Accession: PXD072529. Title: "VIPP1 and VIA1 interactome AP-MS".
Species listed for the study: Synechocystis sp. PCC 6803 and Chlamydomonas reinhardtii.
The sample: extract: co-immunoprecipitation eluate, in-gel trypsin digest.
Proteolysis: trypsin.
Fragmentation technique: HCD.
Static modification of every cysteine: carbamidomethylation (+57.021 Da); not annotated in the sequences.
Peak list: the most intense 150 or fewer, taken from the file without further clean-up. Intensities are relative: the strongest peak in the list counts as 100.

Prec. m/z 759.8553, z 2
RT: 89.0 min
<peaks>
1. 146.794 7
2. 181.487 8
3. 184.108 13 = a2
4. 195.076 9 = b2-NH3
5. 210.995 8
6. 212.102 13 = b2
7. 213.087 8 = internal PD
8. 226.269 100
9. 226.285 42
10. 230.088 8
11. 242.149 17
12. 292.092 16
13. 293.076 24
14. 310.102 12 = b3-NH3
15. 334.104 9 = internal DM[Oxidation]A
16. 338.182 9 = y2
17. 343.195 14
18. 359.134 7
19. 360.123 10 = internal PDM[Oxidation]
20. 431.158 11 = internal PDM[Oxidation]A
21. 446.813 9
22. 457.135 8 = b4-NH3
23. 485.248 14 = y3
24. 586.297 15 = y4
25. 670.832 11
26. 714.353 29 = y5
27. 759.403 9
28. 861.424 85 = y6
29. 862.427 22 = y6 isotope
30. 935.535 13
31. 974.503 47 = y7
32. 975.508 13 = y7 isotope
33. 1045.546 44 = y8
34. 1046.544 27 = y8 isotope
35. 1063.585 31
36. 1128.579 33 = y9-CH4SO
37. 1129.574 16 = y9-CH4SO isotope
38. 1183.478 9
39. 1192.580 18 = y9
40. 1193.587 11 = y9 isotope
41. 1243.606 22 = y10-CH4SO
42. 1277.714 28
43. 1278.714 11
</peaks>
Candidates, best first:
  NPDM[Oxidation]ALFQTFYR, probability 99%
PTMs: oxidation on M4
Molecular formula: C69H99N17O20S
Calculated mass: 1517.6973 Da
Precursor mass error: -0.8 ppm
Intensity explained: 57%
From protein: Coenzyme Q-binding protein COQ10 START domain-containing protein (CHLRE_09g400627v5, A0A2K3DEZ2)
Species: Chlamydomonas reinhardtii
Measured neutral mass: 1517.696 Da